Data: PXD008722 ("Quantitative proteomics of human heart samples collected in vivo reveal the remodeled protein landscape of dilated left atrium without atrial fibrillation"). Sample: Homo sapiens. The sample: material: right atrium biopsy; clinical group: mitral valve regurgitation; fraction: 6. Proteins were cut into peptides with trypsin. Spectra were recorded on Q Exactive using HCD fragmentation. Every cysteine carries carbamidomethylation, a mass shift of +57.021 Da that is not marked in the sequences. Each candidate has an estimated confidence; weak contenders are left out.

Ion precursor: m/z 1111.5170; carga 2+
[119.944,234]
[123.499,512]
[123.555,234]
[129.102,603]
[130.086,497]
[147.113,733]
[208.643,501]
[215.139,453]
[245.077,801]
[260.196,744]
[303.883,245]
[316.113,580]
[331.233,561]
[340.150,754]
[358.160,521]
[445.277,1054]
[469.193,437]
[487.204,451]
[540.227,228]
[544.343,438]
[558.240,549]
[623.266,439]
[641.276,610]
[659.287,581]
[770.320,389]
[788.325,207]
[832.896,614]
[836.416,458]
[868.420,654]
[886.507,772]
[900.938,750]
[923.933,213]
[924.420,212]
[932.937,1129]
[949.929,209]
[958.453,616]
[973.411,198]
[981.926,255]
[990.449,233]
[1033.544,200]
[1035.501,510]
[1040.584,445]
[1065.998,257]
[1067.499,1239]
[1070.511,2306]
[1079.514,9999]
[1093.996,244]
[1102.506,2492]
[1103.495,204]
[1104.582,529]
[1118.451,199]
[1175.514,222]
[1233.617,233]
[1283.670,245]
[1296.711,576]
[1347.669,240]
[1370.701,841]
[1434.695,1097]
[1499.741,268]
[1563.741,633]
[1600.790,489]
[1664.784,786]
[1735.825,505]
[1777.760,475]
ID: ELDEATESNEAM[Oxidation]GREVNALK
Reliability: 99%
PTMs: oxidation on M12; Precursor error: +1.2 ppm; Explained intensity: 82%; Cleavages seen: 16 of 19; Source protein: Myosin-11 (MYH11, P35749); Organism: Homo sapiens; Neutral mass: 2221.019 Da; Residues whose order the peaks leave open: E1-L2, G13-E15
Annotation:
[119.944,234] (unassigned)
[123.499,512] (unassigned)
[123.555,234] (unassigned)
[129.102,603] (y1-H2O)
[130.086,497] (y1-NH3)
[147.113,733] (y1)
[208.643,501] (unassigned)
[215.139,453] (a2)
[245.077,801] (internal DE)
[260.196,744] (y2)
[303.883,245] (unassigned)
[316.113,580] (internal DEA)
[331.233,561] (y3)
[340.150,754] (b3-H2O)
[358.160,521] (b3)
[445.277,1054] (y4)
[469.193,437] (b4-H2O)
[487.204,451] (b4)
[540.227,228] (b5-H2O)
[544.343,438] (y5)
[558.240,549] (b5)
[623.266,439] (unassigned)
[641.276,610] (b6-H2O)
[659.287,581] (b6)
[770.320,389] (b7-H2O)
[788.325,207] (b7)
[832.896,614] (y15^2)
[836.416,458] (y16-CH4SO^2)
[868.420,654] (y16^2)
[886.507,772] (y8)
[900.938,750] (y17-CH4SO^2)
[923.933,213] (y17-H2O^2)
[924.420,212] (y17-NH3^2)
[932.937,1129] (y17^2)
[949.929,209] (unassigned)
[958.453,616] (y18-CH4SO^2)
[973.411,198] (b18-NH3^2)
[981.926,255] (b18^2)
[990.449,233] (y18^2)
[1033.544,200] (y9)
[1035.501,510] (unassigned)
[1040.584,445] (y10-CH4SO)
[1065.998,257] (unassigned)
[1067.499,1239] (unassigned)
[1070.511,2306] (unassigned)
[1079.514,9999] (precursor-CH4SO^2)
[1093.996,244] (unassigned)
[1102.506,2492] (precursor-H2O^2)
[1103.495,204] (unassigned)
[1104.582,529] (y10)
[1118.451,199] (b10)
[1175.514,222] (unassigned)
[1233.617,233] (y11)
[1283.670,245] (y12-CH4SO)
[1296.711,576] (unassigned)
[1347.669,240] (y12)
[1370.701,841] (y13-CH4SO)
[1434.695,1097] (y13)
[1499.741,268] (y14-CH4SO)
[1563.741,633] (y14)
[1600.790,489] (y15-CH4SO)
[1664.784,786] (y15)
[1735.825,505] (y16)
[1777.760,475] (b16)